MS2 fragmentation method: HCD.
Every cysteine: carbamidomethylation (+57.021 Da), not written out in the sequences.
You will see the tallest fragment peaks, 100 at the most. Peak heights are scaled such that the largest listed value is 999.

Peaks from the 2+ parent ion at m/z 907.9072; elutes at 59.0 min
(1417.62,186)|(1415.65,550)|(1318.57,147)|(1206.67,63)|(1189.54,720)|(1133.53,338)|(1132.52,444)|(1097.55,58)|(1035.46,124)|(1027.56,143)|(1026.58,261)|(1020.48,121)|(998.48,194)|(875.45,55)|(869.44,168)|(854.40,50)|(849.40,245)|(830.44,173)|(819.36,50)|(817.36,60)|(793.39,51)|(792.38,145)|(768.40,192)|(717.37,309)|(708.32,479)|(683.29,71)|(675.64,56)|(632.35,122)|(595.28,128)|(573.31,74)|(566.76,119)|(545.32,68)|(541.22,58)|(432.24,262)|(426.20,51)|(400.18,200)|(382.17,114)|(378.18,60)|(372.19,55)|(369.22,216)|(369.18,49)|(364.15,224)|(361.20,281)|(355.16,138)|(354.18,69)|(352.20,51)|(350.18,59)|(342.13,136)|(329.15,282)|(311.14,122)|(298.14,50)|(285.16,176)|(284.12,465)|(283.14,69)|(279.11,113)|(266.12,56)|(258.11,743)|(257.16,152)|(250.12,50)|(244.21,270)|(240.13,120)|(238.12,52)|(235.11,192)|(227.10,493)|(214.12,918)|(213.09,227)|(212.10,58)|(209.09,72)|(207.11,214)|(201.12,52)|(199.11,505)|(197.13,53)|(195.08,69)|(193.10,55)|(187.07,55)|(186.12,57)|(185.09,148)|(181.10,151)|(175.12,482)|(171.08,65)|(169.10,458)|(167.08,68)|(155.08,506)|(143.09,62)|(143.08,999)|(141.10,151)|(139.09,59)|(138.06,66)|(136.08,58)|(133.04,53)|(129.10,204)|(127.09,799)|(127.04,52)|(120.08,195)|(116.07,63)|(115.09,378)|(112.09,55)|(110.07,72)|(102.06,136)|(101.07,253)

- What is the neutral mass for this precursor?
  Computed: 1813.800 Da. Method: (m/z − 1.00728) × 2.

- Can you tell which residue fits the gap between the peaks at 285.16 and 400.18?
  The separation is 115.02, consistent with aspartate (D) at residue mass 115.03.

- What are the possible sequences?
  1. AAAADPEGPEGGCSLAWR, very strong

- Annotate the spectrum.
  immonium E 102.06, immonium R-NH3 112.09, a_2 115.09, immonium C(cam) 133.04, b_2 143.08, y_1 175.12, a_3 186.12, b_3 214.12, a_4 257.16, internal AAD 258.11, internal ADP 284.12, b_4 285.16, internal AAAD 329.15, internal DPE 342.13, internal AADP 355.16, y_2 361.20, a_5 372.19, b_5-H2O 382.17, b_5 400.18, y_3 432.24, y_4 545.32, y_10^2+ 566.76, y_11^2+ 595.28, y_5 632.35, b_8 683.29, y_13^2+ 708.32, y_6 792.38, y_7 849.40, y_9 1035.46, y_10 1132.52, y_11 1189.54, y_12 1318.57, y_13 1415.65

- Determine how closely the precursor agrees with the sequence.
  The calculated value is m/z 907.9099, and the resulting error is -3.0 ppm.

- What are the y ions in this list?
  y1, y2, y3, y4, y5, y6, y7, y9, y10, y11, y12 and y13.

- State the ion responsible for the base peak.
  m/z 143.08 = b_2; the first 2 residues (AA), charge 1+.

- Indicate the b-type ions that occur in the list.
  b2, b3, b4, b5 and b8.